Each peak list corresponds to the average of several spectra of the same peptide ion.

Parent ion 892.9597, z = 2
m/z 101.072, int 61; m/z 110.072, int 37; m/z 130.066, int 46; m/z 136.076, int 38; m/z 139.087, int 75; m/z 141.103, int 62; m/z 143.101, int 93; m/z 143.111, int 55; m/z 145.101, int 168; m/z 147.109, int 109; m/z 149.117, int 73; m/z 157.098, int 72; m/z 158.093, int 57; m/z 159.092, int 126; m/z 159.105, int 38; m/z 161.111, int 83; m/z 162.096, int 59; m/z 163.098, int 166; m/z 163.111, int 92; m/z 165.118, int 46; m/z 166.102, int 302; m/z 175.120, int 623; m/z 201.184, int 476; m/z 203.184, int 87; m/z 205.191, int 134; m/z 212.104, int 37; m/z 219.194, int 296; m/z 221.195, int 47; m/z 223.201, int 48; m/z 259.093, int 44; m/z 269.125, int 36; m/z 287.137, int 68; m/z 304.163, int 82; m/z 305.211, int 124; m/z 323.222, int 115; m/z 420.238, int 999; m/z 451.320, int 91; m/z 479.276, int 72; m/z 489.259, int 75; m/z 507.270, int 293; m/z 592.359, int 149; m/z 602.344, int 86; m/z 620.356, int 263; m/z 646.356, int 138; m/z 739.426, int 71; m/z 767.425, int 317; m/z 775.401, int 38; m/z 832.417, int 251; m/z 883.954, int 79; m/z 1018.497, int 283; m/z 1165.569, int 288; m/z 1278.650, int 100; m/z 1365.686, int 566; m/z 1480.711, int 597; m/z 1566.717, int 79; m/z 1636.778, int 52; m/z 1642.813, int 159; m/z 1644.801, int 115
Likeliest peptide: [+304.2054]-DSLFWGEQTIER
Assignment confidence: confident, 99%
Calculated mass: 1783.9048 Da
Matched intensity: 56%
Backbone bonds with an ion: 9 of 11
Protein: Uncharacterized protein YccJ (yccJ, P0AB14)
Residues the ladder does not order: Q8-I10
Labelled peaks: 101.07 -> Q immonium, 158.09 -> y1-NH3, 159.09 -> W immonium, 175.12 -> y1, 287.14 -> y2-NH3, 304.16 -> y2, 305.21 -> cleaved tag, 420.24 -> b1, 479.28 -> a2, 489.26 -> b2-H2O, 507.27 -> b2, 592.36 -> a3, 602.34 -> b3-H2O, 620.36 -> b3, 646.36 -> y5, 739.43 -> a4, 767.43 -> b4, 775.40 -> y6, 832.42 -> y7, 883.95 -> parent-H2O(2+), 1018.50 -> y8, 1165.57 -> y9, 1278.65 -> y10, 1365.69 -> y11

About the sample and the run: Material from Escherichia coli was analysed. Frag. method: HCD.